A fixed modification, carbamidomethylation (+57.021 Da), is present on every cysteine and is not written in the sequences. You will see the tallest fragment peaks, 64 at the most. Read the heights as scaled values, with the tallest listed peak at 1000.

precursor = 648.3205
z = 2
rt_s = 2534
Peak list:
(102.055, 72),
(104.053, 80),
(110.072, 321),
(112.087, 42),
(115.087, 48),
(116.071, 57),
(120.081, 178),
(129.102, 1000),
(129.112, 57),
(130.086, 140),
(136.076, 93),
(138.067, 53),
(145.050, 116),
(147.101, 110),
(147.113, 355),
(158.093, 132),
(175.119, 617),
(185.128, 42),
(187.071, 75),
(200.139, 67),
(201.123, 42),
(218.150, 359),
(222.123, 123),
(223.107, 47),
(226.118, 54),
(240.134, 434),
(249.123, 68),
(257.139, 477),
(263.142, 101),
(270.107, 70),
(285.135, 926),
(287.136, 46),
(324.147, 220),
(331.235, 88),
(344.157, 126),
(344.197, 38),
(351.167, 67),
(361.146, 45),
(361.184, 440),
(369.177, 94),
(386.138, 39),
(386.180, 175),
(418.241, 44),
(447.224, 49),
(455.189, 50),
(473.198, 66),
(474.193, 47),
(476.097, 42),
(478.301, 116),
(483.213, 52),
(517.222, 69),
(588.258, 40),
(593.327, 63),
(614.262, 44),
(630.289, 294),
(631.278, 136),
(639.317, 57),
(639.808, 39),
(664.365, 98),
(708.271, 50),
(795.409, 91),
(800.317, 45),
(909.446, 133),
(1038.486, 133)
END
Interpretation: EKENMADFIAK (high, 99%)
Error: +2.9 ppm
Matched intensity: 41%
Order not fixed by the main ion series: E1-K2
Identified fragments: y1-H2O = 129.102, b2-H2O = 240.134, y2 = 218.150, y1 = 147.113, imm(F) = 120.081, y1-NH3 = 130.086, y9 = 1038.486, y8 = 909.446, y4 = 478.301, y6 = 664.365, b3-H2O = 369.177, y7 = 795.409, y3 = 331.235, imm(M) = 104.053, a1 = 102.055, y2-H2O = 200.139, y5 = 593.327, p-H2O++ = 639.317, b8++ = 483.213, internal ADFI = 447.224, b8-H2O++ = 474.193, b7-H2O = 800.317, b5-H2O = 614.262, y2-NH3 = 201.123, p-NH3++ = 639.808

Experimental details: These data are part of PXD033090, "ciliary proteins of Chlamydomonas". Organism: Chlamydomonas reinhardtii. Recorded for this sample: strain: 21gr (CC-1690, mt+); genotype: wild type; material: cilia. Protease used: trypsin. Instrument and fragmentation method: Q Exactive HF, HCD.